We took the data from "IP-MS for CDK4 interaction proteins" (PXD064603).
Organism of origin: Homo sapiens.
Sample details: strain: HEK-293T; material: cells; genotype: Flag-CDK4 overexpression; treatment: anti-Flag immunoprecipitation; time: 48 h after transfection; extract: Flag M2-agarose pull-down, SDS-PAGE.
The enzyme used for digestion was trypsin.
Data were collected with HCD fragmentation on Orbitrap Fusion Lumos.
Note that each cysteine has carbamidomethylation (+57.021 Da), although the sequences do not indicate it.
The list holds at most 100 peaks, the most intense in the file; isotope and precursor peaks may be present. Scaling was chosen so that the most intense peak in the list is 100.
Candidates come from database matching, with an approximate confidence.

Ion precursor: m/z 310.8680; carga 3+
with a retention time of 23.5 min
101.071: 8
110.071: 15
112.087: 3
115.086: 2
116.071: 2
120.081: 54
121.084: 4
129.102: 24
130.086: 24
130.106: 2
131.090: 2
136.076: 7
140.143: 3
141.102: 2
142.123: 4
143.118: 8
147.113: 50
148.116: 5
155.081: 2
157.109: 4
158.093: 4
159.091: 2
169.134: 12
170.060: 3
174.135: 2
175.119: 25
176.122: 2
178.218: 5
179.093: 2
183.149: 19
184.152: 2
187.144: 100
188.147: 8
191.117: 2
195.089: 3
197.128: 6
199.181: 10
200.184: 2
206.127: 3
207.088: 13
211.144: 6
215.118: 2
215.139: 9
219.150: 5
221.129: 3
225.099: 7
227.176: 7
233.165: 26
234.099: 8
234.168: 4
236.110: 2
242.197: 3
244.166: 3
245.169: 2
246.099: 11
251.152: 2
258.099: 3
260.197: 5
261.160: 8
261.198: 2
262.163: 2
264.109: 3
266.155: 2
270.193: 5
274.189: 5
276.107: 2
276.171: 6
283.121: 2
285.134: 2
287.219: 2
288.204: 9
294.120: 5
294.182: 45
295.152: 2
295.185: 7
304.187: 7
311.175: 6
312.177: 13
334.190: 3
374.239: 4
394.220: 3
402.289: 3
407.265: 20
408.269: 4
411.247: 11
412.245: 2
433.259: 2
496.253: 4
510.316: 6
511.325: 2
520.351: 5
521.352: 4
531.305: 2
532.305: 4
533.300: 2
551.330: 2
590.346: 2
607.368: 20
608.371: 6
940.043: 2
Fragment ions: 175.119 = y1, 274.189 = y2, 411.247 = y3, 206.127 = y3++, 510.316 = y4, 607.368 = y5, 304.187 = y5++, 211.144 = b2, 520.351 = b5, 157.109 = y1-H2O, 158.093 = y1-NH3, 394.220 = y3-NH3, 590.346 = y5-NH3, 183.149 = a2, 110.071 = immonium H, 112.087 = immonium R-NH3, 176.122 = y1 M+1, 184.152 = a2 M+1, 511.325 = y4 M+1, 608.371 = y5 M+1
Likeliest peptide: LPLPVHVR
Est. probability: 99%
Modified residues: none; Calculated monoisotopic mass: 929.5811 Da; Mass error: +1.2 ppm; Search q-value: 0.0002; Species: Homo sapiens; Stretches of unproven order: L1-P2